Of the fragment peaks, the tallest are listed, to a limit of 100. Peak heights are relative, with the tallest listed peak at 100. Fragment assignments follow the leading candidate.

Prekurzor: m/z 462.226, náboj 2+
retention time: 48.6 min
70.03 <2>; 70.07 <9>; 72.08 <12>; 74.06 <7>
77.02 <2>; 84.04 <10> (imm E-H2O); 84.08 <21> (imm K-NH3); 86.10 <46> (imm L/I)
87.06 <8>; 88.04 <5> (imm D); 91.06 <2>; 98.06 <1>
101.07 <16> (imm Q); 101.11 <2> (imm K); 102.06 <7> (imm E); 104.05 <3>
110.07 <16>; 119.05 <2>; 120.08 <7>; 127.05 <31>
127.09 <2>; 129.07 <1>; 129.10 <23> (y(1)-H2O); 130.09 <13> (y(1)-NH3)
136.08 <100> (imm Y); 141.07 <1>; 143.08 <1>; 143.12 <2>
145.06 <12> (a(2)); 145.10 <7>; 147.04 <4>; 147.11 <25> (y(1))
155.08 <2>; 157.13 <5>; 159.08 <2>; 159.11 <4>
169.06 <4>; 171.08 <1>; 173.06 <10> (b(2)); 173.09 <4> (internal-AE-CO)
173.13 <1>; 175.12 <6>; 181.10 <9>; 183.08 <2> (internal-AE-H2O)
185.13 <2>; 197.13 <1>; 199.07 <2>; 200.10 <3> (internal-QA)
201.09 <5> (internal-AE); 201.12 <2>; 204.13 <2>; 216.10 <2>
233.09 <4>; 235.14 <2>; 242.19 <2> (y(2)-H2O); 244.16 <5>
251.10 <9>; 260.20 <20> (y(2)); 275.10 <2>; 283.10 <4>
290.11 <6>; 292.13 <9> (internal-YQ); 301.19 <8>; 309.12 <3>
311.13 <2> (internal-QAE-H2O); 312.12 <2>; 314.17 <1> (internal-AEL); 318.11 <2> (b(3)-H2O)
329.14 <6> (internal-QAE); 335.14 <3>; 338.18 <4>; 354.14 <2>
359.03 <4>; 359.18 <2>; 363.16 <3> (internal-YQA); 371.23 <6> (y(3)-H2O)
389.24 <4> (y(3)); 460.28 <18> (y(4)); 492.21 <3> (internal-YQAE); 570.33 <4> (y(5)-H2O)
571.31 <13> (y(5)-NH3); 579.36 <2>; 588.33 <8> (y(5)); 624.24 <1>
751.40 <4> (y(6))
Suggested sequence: GDYQAELK, firm, 99%
Formula: C40H62N10O15
Explained intensity: 64%
Backbone bonds with an ion: 6 of 7
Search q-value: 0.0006
Source protein: 2-C-methyl-D-erythritol 4-phosphate cytidylyltransferase, chloroplastic (GLYMA_17G002400, K7MJ68)
Position in protein: 140-147
Organism: Glycine max
Measured neutral mass: 922.437 Da
Stretches of unproven order: G1-D2

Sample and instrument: Sample species: Glycine max. Protein digestion was performed with trypsin. Instrument for these spectra: Q Exactive HF.